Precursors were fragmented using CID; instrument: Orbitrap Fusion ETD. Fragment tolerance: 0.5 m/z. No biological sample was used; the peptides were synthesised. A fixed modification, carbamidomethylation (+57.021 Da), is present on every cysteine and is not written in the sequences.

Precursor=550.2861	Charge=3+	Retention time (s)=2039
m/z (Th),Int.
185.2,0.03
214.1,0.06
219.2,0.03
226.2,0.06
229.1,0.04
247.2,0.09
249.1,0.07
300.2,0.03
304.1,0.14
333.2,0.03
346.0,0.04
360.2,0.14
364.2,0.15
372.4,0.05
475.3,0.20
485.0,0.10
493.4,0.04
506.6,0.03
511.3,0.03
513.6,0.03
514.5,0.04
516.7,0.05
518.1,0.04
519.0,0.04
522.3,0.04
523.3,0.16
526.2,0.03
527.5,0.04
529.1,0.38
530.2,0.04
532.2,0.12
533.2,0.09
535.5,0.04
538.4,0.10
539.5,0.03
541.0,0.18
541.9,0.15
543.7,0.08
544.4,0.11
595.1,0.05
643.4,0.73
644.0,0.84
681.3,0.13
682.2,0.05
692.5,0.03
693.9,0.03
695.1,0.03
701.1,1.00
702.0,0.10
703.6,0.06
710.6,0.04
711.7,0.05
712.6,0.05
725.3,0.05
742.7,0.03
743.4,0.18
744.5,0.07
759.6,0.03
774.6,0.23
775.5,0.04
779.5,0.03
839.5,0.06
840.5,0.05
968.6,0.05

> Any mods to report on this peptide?
Yes. Modification(s): oxidation on M2.

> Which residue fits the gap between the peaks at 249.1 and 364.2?
Observed 115.1, residue mass 115.0, matched to aspartate (D).

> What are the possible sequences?
TM[Oxidation]DPGYPKPITVWK (0.99)

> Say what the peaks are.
[(333.2, "y2"), (743.4, "y6"), (968.6, "y8"), (485.0, "y8++"), (643.4, "y11++"), (701.1, "y12++"), (774.6, "y13++"), (249.1, "b2"), (364.2, "b3"), (518.1, "b5"), (681.3, "b6"), (544.4, "parent-H2O+++"), (682.2, "b6 M+1"), (744.5, "y6 M+1")]

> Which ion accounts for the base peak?
Ion y12++ is the peak at m/z 701.1: the last 12 residues (DPGYPKPITVWK), charge 2+.

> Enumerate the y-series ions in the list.
y2, y6, y8, y11, y12 and y13.

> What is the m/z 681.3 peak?
m/z 681.3 corresponds to b6, i.e. the first 6 residues (TMDPGY), charge 1+.

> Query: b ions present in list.
b2, b3, b5 and b6.